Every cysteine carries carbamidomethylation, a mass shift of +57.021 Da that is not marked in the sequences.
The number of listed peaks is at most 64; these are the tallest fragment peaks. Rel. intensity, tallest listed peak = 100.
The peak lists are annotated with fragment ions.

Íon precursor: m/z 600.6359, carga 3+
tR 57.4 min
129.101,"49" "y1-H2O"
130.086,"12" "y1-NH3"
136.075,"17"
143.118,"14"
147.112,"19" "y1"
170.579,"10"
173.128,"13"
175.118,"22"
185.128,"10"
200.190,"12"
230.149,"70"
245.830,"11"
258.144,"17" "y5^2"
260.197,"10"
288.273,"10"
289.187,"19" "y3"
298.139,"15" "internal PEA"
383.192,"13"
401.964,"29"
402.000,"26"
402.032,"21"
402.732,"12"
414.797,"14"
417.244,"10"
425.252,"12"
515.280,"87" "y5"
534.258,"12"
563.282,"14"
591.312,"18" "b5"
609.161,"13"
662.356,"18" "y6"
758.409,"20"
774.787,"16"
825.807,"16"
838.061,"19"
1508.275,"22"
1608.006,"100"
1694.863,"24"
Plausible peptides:
1. KFDSLFQSGQFPEAAK - 0.90
Monoisotopic mass: 1798.8890 Da | Precursor error: -1.7 ppm | Explained intensity: 30% | Source protein: Clathrin heavy chain (A0A3Q0KQD5) | Residues: 368-383 | Protein's organism: Schistosoma mansoni | Residues the ladder does not order: K1-L5, F6-Q10, P12-E13

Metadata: The analysed material came from Schistosoma mansoni. Conditions of this sample: material: esophageal fragment of adult worm; time: adult, 45 days after mouse infection. For digestion, trypsin was used. Data were collected on Q Exactive HF.